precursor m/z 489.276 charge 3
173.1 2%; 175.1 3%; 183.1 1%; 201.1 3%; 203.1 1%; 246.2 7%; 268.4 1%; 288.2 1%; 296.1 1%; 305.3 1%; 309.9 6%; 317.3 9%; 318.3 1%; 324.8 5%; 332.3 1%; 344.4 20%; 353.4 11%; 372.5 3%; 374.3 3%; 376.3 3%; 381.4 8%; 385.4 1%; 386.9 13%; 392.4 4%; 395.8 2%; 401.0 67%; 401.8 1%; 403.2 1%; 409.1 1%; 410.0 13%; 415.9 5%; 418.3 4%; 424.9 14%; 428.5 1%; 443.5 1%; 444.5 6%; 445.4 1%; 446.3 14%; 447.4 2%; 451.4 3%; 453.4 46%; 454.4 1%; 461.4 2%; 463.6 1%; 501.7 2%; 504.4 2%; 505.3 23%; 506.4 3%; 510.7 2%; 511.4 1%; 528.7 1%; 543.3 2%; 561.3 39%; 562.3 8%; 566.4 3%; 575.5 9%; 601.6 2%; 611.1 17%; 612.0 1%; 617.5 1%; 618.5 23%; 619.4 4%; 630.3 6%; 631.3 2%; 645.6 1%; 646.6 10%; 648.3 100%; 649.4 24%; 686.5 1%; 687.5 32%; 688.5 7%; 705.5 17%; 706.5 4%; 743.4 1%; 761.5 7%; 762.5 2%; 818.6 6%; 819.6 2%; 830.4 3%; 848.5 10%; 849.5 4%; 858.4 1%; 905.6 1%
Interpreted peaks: 175.1 y1+, 246.2 y2+, 317.3 y3+, 324.8 y6++, 353.4 b4++, 381.4 y7++, 392.4 b1+, 401.0 b5-H2O++, 410.0 b5++, 424.9 y8++, 446.3 y4+, 447.4 y4+ 13C, 453.4 b6++, 505.3 b2+, 506.4 b2+ 13C, 543.3 y5-H2O+, 561.3 y5+, 562.3 y5+ 13C, 566.4 b8-H2O++, 575.5 b8++, 611.1 b9++, 618.5 b3+, 619.4 b3+ 13C, 630.3 y6-H2O+, 646.6 b10++, 648.3 y6+, 649.4 y6+ 13C, 687.5 b4-H2O+, 688.5 b4-H2O+ 13C, 705.5 b4+, 706.5 b4+ 13C, 761.5 y7+, 762.5 y7+ 13C, 818.6 b5+, 819.6 b5+ 13C, 830.4 y8-H2O+, 848.5 y8+, 849.5 y8+ 13C
Assignment: [+304.2054]-SILSISDEAAR
Estimated probability: 99%
Mods: an iTRAQ 8-plex tag on the N-terminus; Calculated monoisotopic mass: 1464.8091 Da; Backbone bonds with an ion: 10 of 10; Observed mass: 1464.806 Da

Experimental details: Origin (species): Rattus rattus. The sample: material: INS-1E insulinoma cells; strain: INS-1E. Enzyme used for proteolysis: trypsin. Spectra were acquired by CID fragmentation; the instrument was LTQ Orbitrap Velos. Fragments were measured at unit resolution, so match them within 0.5 m/z.